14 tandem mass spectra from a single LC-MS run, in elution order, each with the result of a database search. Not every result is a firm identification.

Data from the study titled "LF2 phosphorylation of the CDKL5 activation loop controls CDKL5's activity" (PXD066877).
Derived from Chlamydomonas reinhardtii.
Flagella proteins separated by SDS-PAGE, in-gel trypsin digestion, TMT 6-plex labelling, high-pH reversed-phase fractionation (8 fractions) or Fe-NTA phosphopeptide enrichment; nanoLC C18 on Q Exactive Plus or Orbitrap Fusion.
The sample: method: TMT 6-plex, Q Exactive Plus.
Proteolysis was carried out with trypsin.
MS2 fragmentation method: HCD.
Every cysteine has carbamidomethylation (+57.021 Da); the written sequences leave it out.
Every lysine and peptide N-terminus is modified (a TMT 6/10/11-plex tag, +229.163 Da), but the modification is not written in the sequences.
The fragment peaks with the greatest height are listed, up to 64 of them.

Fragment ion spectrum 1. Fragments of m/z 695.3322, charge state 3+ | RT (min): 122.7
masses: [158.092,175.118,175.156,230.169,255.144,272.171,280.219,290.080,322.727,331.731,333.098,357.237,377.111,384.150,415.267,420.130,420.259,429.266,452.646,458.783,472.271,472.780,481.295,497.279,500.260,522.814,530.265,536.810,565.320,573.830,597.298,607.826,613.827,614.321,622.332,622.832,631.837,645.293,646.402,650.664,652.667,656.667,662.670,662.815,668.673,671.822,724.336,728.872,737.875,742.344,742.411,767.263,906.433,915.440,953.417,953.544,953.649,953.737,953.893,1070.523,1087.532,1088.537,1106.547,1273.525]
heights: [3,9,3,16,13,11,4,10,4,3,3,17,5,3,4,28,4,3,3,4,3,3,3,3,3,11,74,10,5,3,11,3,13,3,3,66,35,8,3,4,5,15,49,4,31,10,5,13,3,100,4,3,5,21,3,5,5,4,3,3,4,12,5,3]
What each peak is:
y1	175.118
y2	272.171
y5	530.265
y6	645.293
y7	742.344
y13	1273.525
b2(2+)	322.727
b9(2+)	671.822
y1-NH3	158.092
y2-NH3	255.144
y7-H2O	724.336
b3-H3PO4(2+)	357.237
b5-H3PO4(2+)	429.266
b6-H3PO4(2+)	472.780
b7-H3PO4(2+)	536.810
b8-H3PO4(2+)	565.320
b9-H3PO4(2+)	622.832
b9-H2O(2+)	662.815
b11-H3PO4(2+)	728.872
parent-H3PO4(3+)	662.670
internal-PN[Deamidated]GN	384.150
cleaved tag	230.169
Top candidate: KGS[Phospho]GSSQGDPN[Deamidated]GNSPR [90%]

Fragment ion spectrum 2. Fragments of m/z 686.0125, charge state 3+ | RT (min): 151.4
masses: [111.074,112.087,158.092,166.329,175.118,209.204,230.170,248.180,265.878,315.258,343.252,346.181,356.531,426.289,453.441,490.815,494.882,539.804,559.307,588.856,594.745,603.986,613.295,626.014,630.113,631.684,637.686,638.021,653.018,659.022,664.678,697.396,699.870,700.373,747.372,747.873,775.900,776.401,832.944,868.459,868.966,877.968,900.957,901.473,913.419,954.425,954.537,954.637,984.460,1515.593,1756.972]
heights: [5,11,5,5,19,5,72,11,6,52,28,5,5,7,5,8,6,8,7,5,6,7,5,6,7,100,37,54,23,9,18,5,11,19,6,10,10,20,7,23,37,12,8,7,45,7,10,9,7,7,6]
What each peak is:
y1	175.118
y4	346.181
y12	913.419
y13	984.460
y15(2+)	699.870
b1	343.252
y1-NH3	158.092
b2-CH4SO	426.289
b3-H3PO4	559.307
a1	315.258
parent-H3PO4(3+)	653.018
immonium R-NH3	112.087
cleaved tag	230.170
y15(2+) iso1	700.373
Top candidate: IM[Oxidation]S[Phospho]GKAPGGGGGGQGGGR via the M+1 peak [85%]
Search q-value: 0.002

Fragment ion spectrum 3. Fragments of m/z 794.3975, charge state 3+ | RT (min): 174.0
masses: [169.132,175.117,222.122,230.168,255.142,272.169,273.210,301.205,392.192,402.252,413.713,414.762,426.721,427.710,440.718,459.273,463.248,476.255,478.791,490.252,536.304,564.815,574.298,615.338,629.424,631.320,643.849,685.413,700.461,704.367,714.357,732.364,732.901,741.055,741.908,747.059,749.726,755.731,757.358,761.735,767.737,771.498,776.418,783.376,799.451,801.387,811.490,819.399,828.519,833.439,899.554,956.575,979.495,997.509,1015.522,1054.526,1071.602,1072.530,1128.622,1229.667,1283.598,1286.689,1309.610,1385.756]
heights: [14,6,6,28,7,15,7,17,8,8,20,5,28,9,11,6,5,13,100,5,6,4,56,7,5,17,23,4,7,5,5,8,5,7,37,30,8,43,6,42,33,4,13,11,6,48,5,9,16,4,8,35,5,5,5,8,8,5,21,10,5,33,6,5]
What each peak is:
y1	175.117
y2	272.169
y3	629.424
y4	700.461
y5	771.498
y6	828.519
y6(2+)	414.762
y7	899.554
y8	956.575
y8(2+)	478.791
y9	1071.602
y9(2+)	536.304
y10	1128.622
y10(2+)	564.815
y11	1229.667
y11(2+)	615.338
y12	1286.689
y12(2+)	643.849
y13	1385.756
y14(2+)	741.908
b1	301.205
b2	402.252
b3	459.273
b4	574.298
b5	631.320
b6	732.364
y2-NH3	255.142
y6-NH3	811.490
y14-H2O(2+)	732.901
y15-H3PO4(2+)	776.418
b6-H2O	714.357
b7-H3PO4	801.387
b9-H3PO4	997.509
b10-H3PO4	1054.526
a1	273.210
a6	704.367
parent-H3PO4(3+)	761.735
cleaved tag	230.168
Top candidate: ATGDGTS[Phospho]PVGTGDGAGAAKPR [99%]
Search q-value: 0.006

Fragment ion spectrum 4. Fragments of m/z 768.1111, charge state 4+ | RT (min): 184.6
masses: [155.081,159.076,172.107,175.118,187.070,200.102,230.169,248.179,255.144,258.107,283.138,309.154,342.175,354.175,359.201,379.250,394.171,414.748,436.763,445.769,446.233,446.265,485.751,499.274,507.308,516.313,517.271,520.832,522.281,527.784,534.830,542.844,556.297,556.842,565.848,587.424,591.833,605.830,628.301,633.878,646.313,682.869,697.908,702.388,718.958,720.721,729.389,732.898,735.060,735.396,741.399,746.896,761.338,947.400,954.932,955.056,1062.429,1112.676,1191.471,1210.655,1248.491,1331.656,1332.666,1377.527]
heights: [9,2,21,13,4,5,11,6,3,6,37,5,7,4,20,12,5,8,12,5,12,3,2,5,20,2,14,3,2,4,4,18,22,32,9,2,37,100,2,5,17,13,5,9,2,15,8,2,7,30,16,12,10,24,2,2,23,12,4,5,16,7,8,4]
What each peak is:
y1	175.118
y3	359.201
y4	446.233
y5	517.271
y6	646.313
y7	761.338
y9	947.400
y10	1062.429
y11	1191.471
y12	1248.491
y13	1377.527
b1	587.424
b5(2+)	499.274
b6(2+)	527.784
b7(2+)	556.297
b8	1210.655
b8(2+)	605.830
b10(2+)	682.869
b11(2+)	746.896
y3-NH3	342.175
y6-H2O	628.301
b3-H3PO4(2+)	379.250
b7-H3PO4(2+)	507.308
b8-H3PO4	1112.676
b8-H3PO4(2+)	556.842
b10-H3PO4(2+)	633.878
b11-H3PO4(2+)	697.908
internal-PG	155.081
internal-AS	159.076
internal-QA-CO	172.107
internal-EG	187.070
internal-QA	200.102
internal-GAE	258.107
internal-PGQ	283.138
internal-PGQA	354.175
cleaved tag	230.169
Top candidate: KTS[Phospho]AAGGVPGQAGAEGEDGEDEASPSR via the M+1 peak [70%]; else KT[Phospho]SAAGGVPGQAGAEGEDGEDEASPSR via the M+1 peak [25%]

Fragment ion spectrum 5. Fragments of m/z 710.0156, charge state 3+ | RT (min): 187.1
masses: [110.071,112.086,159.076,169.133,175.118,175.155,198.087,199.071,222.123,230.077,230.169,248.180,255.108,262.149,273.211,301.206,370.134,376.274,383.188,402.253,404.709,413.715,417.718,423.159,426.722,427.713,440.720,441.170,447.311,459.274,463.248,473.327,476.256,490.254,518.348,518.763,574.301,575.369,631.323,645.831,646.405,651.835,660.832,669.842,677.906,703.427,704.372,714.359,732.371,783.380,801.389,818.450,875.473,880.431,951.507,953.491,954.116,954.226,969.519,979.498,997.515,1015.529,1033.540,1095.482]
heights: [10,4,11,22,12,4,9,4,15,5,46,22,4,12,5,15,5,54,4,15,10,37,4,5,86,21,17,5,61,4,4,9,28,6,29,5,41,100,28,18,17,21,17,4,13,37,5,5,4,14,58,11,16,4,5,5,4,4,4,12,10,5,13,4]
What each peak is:
y1	376.274
y2	447.311
y3	518.348
y4	575.369
y5	646.405
y6	703.427
y7	818.450
y8	875.473
y10	1033.540
b1	301.206
b2	402.253
b3	459.274
b4	574.301
b5	631.323
b6	732.371
b9	1095.482
y10-H2O	1015.529
b6-H2O	714.359
b7-H3PO4	801.389
b9-H3PO4	997.515
a1	273.211
a6	704.372
internal-TG	159.076
internal-GDG	230.077
cleaved tag	230.169
Top candidate: ATGDGTS[Phospho]PVGTGDGAGAAK [98%]
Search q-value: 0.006

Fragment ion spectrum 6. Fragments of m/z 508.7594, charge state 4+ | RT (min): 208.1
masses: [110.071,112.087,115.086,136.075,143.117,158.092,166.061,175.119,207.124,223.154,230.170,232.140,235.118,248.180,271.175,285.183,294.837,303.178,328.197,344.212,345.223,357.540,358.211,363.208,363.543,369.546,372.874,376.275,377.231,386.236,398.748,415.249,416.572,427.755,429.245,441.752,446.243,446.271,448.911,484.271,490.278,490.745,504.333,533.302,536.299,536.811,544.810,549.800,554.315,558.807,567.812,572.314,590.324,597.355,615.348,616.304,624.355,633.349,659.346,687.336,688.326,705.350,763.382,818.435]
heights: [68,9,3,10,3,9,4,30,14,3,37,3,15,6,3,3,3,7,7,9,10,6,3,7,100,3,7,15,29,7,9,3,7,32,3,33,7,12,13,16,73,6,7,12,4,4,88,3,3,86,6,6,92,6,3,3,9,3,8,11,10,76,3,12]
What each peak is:
y1	175.119
y3	345.223
y4	446.271
y5	533.302
y6	590.324
y7	705.350
y8	818.435
b1	344.212
b2	415.249
b6(2+)	490.745
y1-NH3	158.092
y2-NH3	271.175
y3-NH3	328.197
y4-NH3	429.245
y6-H2O	572.314
y7-H2O	687.336
y7-NH3	688.326
b4-H3PO4	597.355
b5-H3PO4(2+)	377.231
b6-H3PO4(2+)	441.752
b7-H3PO4(2+)	490.278
b8-H3PO4(2+)	558.807
b9-H3PO4(2+)	615.348
internal-PH-CO	207.124
internal-PH	235.118
immonium H	110.071
immonium R-NH3	112.087
cleaved tag	230.170
Top candidate: NAS[Phospho]IREPHLN[Deamidated]GSTGLR [90%]

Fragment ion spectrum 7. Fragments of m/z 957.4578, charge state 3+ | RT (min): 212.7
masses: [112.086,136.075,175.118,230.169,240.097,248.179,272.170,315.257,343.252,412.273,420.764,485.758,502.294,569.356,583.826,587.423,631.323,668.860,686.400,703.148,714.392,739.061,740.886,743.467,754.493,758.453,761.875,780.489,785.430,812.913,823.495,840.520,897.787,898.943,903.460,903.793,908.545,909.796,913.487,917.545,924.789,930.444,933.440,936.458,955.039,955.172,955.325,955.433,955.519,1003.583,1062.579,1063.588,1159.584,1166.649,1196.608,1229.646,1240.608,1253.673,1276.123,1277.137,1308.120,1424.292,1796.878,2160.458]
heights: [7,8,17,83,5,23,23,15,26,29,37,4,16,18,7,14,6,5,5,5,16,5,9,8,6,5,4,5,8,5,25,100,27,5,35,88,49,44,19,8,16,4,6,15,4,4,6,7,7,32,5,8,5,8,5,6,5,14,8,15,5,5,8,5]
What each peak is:
y1	175.118
y2	272.170
y5	743.467
y6	840.520
y6(2+)	420.764
y7	1003.583
y7(2+)	502.294
y8	1166.649
y8(2+)	583.826
y9	1253.673
y17(2+)	930.444
b1	343.252
y6-NH3	823.495
b2-H3PO4	412.273
b6-H3PO4	714.392
b7-H3PO4	785.430
b8-H3PO4	913.487
a1	315.257
parent-H3PO4(3+)	924.789
internal-PGGK	569.356
immonium R-NH3	112.086
immonium Y	136.075
cleaved tag	230.169
Top candidate: IS[Phospho]GTGSAQGGGGSGSM[Oxidation]SYYPGGKPR [55%]; else ISGTGS[Phospho]AQGGGGSGSM[Oxidation]SYYPGGKPR [30%]; else ISGT[Phospho]GSAQGGGGSGSM[Oxidation]SYYPGGKPR [15%]

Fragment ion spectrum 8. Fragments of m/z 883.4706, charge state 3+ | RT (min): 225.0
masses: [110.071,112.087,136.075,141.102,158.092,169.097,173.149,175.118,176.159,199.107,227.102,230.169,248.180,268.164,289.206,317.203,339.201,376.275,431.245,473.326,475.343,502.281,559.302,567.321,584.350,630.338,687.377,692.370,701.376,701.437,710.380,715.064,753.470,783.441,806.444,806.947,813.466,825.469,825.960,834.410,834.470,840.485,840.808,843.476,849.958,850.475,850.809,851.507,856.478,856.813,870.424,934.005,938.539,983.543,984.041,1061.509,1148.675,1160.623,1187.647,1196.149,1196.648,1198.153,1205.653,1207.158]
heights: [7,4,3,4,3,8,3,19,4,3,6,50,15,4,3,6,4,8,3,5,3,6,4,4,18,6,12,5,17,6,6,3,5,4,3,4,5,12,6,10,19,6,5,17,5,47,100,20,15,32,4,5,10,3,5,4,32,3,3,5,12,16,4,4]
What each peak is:
y1	175.118
y6	584.350
y9	851.507
y10	938.539
y12	1148.675
y13(2+)	753.470
b1	317.203
b3	431.245
b4	502.281
b5	559.302
b6	630.338
y1-NH3	158.092
y6-NH3	567.321
b10-H3PO4	870.424
b13-H3PO4(2+)	701.376
b15-H3PO4(2+)	806.444
b16-H3PO4(2+)	849.958
b18-H3PO4(2+)	934.005
b19-H3PO4(2+)	983.543
a1	289.206
parent-H3PO4(3+)	850.475
internal-PAV	268.164
internal-AVPA	339.201
immonium R-NH3	112.087
cleaved tag	230.169
b15-H3PO4(2+) iso1	806.947
parent-H3PO4(3+) iso1	850.809
b19-H3PO4(2+) iso1	984.041
Top candidate: SGGAGAGGGS[Phospho]SSKPLSPAVPAVAAR via the M+1 peak [45%]; else SGGAGAGGGSSS[Phospho]KPLSPAVPAVAAR via the M+1 peak [35%]; else SGGAGAGGGSS[Phospho]SKPLSPAVPAVAAR via the M+1 peak [20%]

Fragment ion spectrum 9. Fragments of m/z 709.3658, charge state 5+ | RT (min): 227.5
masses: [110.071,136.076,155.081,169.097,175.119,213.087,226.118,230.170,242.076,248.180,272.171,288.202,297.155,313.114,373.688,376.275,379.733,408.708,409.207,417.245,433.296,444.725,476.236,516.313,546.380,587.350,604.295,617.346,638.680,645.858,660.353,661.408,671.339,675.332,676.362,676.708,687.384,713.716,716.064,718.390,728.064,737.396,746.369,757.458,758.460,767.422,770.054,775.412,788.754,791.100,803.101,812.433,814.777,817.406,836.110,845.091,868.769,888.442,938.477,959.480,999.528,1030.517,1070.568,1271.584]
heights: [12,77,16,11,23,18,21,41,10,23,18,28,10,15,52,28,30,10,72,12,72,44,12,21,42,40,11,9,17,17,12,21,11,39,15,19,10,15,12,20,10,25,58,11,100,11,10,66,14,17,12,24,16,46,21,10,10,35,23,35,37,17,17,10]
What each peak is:
y1	175.119
y2	288.202
y3	417.245
y4	516.313
y5	587.350
y6	718.390
y7	775.412
y8	938.477
b15(3+)	671.339
b18(3+)	746.369
b19(3+)	770.054
b22(3+)	845.091
b23(3+)	868.769
internal-PGA	226.118
internal-PGAA	297.155
immonium Y	136.076
cleaved tag	230.170
Top candidate: QM[Oxidation]AAES[Phospho]TARPGSAAKPGAAPGAAYGMAVELR via the M+1 peak [60%]; else QM[Oxidation]AAEST[Phospho]ARPGSAAKPGAAPGAAYGMAVELR via the M+1 peak [10%]; else QM[Oxidation]AAESTARPGSAAKPGAAPGAAY[Phospho]GMAVELR via the M+1 peak [5%]; else QM[Oxidation]AAESTARPGS[Phospho]AAKPGAAPGAAYGMAVELR via the M+1 peak [5%]

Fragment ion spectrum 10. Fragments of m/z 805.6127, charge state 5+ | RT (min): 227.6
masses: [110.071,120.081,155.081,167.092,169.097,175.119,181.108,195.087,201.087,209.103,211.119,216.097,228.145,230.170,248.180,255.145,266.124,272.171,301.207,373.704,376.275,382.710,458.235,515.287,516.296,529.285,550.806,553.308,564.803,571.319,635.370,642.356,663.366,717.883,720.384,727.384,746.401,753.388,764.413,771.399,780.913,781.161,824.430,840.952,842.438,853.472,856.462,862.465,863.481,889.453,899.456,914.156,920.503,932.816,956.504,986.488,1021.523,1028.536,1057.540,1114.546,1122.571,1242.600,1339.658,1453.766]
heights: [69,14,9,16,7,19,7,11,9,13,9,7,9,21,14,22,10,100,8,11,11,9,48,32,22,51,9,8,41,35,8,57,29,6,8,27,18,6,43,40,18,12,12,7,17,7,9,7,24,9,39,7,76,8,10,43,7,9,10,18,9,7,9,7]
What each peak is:
y1	175.119
y2	272.171
y4	458.235
y5	571.319
y6	642.356
y7	771.399
y8	842.438
y9	899.456
y10	986.488
y12	1114.546
y14	1242.600
y15	1339.658
b1	301.207
b4	516.296
b5	663.366
b6	764.413
b7	863.481
b8	920.503
b9(2+)	529.285
b10(2+)	564.803
b13	1453.766
b13(2+)	727.384
b15(2+)	840.952
y2-NH3	255.145
y5-H2O	553.308
y7-H2O	753.388
y8-H2O	824.430
y24-H3PO4(2+)	1122.571
b6-H2O	746.401
a5	635.370
internal-PG	155.081
internal-GH-CO	167.092
internal-AP	169.097
internal-HA-CO	181.108
internal-GH	195.087
internal-AE	201.087
internal-HA	209.103
internal-TGG	216.097
internal-AR	228.145
internal-GHA	266.124
immonium H	110.071
immonium F	120.081
cleaved tag	230.170
Top candidate: ATGGFTVGHAPLDARPPVRSELGS[Phospho]PGAGASGAEALGEPR via the M+2 peak [80%]; else ATGGFTVGHAPLDARPPVRS[Phospho]ELGSPGAGASGAEALGEPR via the M+2 peak [20%]

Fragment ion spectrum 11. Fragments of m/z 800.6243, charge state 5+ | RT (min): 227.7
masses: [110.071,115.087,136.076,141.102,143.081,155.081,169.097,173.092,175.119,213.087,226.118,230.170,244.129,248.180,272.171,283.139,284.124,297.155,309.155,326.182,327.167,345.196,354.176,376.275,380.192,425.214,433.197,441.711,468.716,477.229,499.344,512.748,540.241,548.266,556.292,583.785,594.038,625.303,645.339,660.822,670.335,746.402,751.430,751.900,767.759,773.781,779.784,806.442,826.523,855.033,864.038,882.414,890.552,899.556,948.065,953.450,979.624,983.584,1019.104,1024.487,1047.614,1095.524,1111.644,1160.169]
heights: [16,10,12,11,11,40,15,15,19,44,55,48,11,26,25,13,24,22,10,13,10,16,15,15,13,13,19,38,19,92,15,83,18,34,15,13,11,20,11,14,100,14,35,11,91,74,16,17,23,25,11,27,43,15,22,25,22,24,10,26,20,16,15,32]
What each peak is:
y1	175.119
y2	272.171
y20(3+)	806.442
b1	345.196
b3	556.292
b4	670.335
b6	882.414
b7	953.450
b8	1024.487
b9	1095.524
y7-H3PO4	979.624
y11-H3PO4(2+)	826.523
y12-H3PO4(2+)	855.033
y13-H3PO4(2+)	890.552
y14-H3PO4(2+)	948.065
y15-H3PO4(2+)	983.584
y16-H3PO4(2+)	1019.104
y17-H3PO4(2+)	1047.614
y19-H3PO4(2+)	1111.644
y20-H3PO4(2+)	1160.169
internal-APG	226.118
internal-AAT	244.129
internal-PGAG	283.139
internal-PDA	284.124
internal-APGA	297.155
internal-TAPG	327.167
internal-PGAGA	354.176
internal-PGAGAA	425.214
cleaved tag	230.170
Top candidate: DPNNPDAAAATAATAPGAGAADAGPAFKPAS[Phospho]LKPR via the M+1 peak [99%]

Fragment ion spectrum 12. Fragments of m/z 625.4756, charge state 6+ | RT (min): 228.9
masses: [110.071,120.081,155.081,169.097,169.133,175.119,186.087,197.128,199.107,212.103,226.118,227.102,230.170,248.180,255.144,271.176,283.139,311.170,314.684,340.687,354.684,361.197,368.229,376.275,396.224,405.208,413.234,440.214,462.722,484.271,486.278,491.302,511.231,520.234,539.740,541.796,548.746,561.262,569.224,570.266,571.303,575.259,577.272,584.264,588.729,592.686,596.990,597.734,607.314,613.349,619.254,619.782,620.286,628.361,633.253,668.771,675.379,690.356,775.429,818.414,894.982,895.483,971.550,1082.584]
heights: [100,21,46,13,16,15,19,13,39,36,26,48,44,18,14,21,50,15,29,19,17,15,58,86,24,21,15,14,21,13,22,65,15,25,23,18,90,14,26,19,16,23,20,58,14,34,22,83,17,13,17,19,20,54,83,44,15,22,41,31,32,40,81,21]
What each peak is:
y1	376.275
y2	491.302
y3	628.361
y3(2+)	314.684
y4	775.429
y6	971.550
y6(2+)	486.278
y9(2+)	675.379
y13(2+)	894.982
y13(3+)	596.990
b9(2+)	569.224
b10(2+)	597.734
b11(2+)	633.253
b12(2+)	668.771
y7-NH3	1082.584
y7-NH3(2+)	541.796
b3-H3PO4	413.234
b4-H3PO4	484.271
b5-H3PO4	571.303
b6-H3PO4(2+)	354.684
b7-H3PO4(2+)	405.208
b8-H3PO4(2+)	462.722
b9-H3PO4(2+)	520.234
b10-H3PO4(2+)	548.746
b10-H2O(2+)	588.729
b11-H3PO4(2+)	584.264
b12-H3PO4(2+)	619.782
internal-PG	155.081
internal-AP	169.097
internal-PV-CO	169.133
internal-GAG	186.087
internal-PV	197.128
internal-PE-CO	199.107
internal-PN	212.103
internal-QP	226.118
internal-PE	227.102
internal-PGAG	283.139
internal-PNV	311.170
internal-PGAGL	396.224
internal-PNVE	440.214
internal-PNVEH	577.272
internal-PNVEHL	690.356
immonium H	110.071
immonium F	120.081
cleaved tag	230.170
b12-H3PO4(2+) iso1	620.286
y13(2+) iso1	895.483
Top candidate: GGS[Phospho]ASHTDDGAAPEPGAGLPNVEHLQPVFHDK via the M+2 peak [90%]; else GGSAS[Phospho]HTDDGAAPEPGAGLPNVEHLQPVFHDK via the M+2 peak [5%]

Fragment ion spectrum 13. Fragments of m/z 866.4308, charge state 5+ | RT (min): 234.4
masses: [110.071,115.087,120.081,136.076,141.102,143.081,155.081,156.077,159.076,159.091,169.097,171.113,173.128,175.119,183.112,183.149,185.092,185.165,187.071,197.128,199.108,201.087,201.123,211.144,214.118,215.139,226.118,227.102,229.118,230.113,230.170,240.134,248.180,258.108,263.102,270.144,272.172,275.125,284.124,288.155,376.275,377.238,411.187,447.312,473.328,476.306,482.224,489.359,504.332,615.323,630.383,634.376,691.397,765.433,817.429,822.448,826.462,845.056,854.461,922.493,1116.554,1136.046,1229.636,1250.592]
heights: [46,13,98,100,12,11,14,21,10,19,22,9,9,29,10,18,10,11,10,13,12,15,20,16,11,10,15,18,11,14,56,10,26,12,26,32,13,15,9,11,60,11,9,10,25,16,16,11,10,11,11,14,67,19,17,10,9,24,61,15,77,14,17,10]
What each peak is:
y1	156.077
b1	377.238
b2	476.306
b4	634.376
b5	691.397
b6	854.461
b8	1116.554
b9	1229.636
y2-H2O	275.125
y19-H3PO4(2+)	1136.046
y21-H3PO4(2+)	1250.592
a6	826.462
internal-VST-H2O	270.144
internal-VST	288.155
immonium H	110.071
immonium F	120.081
immonium Y	136.076
cleaved tag	230.170
Top candidate: FVGTGYFDLVSTVITQGTSSTNALKGS[Phospho]TEEEQFHH via the M+2 peak [20%]; else FVGTGYFDLVSTVITQGTSS[Phospho]TNALKGSTEEEQFHH via the M+2 peak [15%]; else FVGTGYFDLVSTVITQGTS[Phospho]STNALKGSTEEEQFHH via the M+2 peak [15%]; else FVGTGYFDLVSTVITQGTSSTNALKGST[Phospho]EEEQFHH via the M+2 peak [15%]

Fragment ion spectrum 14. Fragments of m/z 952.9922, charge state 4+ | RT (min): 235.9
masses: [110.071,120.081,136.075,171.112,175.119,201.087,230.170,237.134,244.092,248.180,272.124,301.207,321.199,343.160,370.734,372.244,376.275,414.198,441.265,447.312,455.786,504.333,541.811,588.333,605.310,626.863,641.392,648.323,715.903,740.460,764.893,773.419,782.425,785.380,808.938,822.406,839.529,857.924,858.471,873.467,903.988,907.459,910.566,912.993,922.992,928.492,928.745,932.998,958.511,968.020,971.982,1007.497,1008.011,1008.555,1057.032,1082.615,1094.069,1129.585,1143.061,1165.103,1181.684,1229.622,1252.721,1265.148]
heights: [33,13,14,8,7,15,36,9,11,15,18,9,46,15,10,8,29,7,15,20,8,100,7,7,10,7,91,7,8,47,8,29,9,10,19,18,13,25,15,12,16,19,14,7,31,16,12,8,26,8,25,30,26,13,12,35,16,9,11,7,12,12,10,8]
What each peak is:
y1	376.275
y2	447.312
y3	504.333
y4	641.392
y4(2+)	321.199
y5	740.460
y5(2+)	370.734
y6	839.529
y7	910.566
y7(2+)	455.786
y9	1082.615
y9(2+)	541.811
y10	1181.684
y11	1252.721
y11(2+)	626.863
b1	301.207
b2	372.244
b5	785.380
b10(2+)	764.893
b11(2+)	822.406
b12(2+)	857.924
b13(2+)	907.459
b14(2+)	971.982
b15(2+)	1007.497
b16(2+)	1057.032
b18(2+)	1143.061
b3-H3PO4	441.265
b4-H3PO4	588.333
b7-H3PO4	873.467
b10-H3PO4(2+)	715.903
b11-H3PO4(2+)	773.419
b12-H3PO4(2+)	808.938
b13-H3PO4(2+)	858.471
b14-H3PO4(2+)	922.992
b15-H3PO4(2+)	958.511
b18-H3PO4(2+)	1094.069
b19-H3PO4(2+)	1129.585
b20-H3PO4(2+)	1165.103
b21-H3PO4(2+)	1229.622
b22-H3PO4(2+)	1265.148
internal-VA	171.112
internal-AE	201.087
internal-VH	237.134
internal-GDA	244.092
internal-VGD	272.124
internal-AVGD	343.160
immonium H	110.071
immonium F	120.081
cleaved tag	230.170
Top candidate: AAS[Phospho]FVADKAEDAVEAVGDAAEAVGDAVVHGAK via the M+1 peak [99%]
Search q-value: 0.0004